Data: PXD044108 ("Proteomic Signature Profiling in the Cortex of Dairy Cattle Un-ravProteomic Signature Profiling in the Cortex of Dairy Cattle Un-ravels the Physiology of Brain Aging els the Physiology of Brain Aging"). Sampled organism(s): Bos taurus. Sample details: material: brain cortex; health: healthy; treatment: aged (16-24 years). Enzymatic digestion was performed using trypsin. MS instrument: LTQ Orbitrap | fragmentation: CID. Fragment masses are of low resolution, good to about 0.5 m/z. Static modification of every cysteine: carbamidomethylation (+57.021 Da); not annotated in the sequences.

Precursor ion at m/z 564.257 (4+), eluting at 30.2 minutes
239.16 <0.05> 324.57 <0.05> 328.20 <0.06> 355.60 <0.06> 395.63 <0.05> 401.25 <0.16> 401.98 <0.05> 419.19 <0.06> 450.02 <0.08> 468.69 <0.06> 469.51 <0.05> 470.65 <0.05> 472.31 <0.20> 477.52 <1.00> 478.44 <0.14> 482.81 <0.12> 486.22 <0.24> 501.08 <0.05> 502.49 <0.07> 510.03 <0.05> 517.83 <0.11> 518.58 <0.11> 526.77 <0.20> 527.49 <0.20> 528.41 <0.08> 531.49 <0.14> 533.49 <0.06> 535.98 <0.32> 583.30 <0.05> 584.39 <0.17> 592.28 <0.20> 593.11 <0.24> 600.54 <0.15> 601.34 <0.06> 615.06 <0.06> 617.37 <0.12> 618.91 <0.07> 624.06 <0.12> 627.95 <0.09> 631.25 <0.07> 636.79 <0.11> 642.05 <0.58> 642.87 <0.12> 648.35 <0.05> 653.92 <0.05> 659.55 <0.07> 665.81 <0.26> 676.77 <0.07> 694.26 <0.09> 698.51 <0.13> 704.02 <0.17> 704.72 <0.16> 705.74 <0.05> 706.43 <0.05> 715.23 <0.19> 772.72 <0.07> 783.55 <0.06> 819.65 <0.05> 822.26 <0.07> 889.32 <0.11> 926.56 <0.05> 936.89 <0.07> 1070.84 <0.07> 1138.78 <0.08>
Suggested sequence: GSDSEHRETAPDQKDQAPER as its M+1 isotope
ID confidence: 75%
Peak annotations: 642.05 is b12++ | 535.98 is b10++ | 486.22 is y8++ | 526.77 is b10-H2O++ | 472.31 is y4 | 592.28 is y10++ | 715.23 is y6 | 704.02 is y18+++ | 584.39 is b11++ | 401.25 is y3 | 600.54 is y5 | 889.32 is y15++ | 627.95 is y11++ | 450.02 is b8++